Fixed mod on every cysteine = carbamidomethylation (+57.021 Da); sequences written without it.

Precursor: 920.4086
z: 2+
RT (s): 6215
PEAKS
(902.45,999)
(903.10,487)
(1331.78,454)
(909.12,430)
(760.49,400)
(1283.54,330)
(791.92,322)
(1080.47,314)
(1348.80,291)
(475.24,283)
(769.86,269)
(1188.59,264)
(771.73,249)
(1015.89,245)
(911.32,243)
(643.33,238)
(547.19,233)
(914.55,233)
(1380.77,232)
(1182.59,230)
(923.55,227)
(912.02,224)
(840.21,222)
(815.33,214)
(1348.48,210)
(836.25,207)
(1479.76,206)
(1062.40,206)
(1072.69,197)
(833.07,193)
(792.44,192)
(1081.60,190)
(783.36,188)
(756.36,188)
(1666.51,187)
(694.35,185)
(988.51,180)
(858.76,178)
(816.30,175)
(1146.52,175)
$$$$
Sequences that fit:
1. FFFDTGDSYGTGALEGR: 90%
Mods: none
Chemical formula: C83H114N20O28
Mass error: -4.6 ppm
Explained intensity: 22%
Source protein: NADP-dependent oxidoreductase domain-containing protein (AB1Y20_023513, A0AB34JH31)
Position in protein: 100-116
Organism: Prymnesium parvum
Stretches of unproven order: F1-D4, G6-S8, G10-L14, E15-R17
Peak identities: 760.49 y8, 1283.54 y13, 1080.47 b9, 911.32 parent-18^2, 1182.59 y12, 923.55 y9, 1479.76 b14, 1062.40 b9-18, 1081.60 b9 isotope

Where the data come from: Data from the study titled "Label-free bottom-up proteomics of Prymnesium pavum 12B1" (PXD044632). Sample origin: Prymnesium parvum. Bottom-up label-free proteomics of the haptophyte alga Prymnesium parvum strain 12B1, aimed at finding tryptic peptides that confirm expression of the putative giant PKZILLA polyketide synthase proteins. One cell pellet was digested and injected three times as technical replicates. The digest was prepared with trypsin. Mass spectrometer: Orbitrap Fusion. Fragmentation method: CID. The fragment scans are low resolution (about ±0.5 m/z).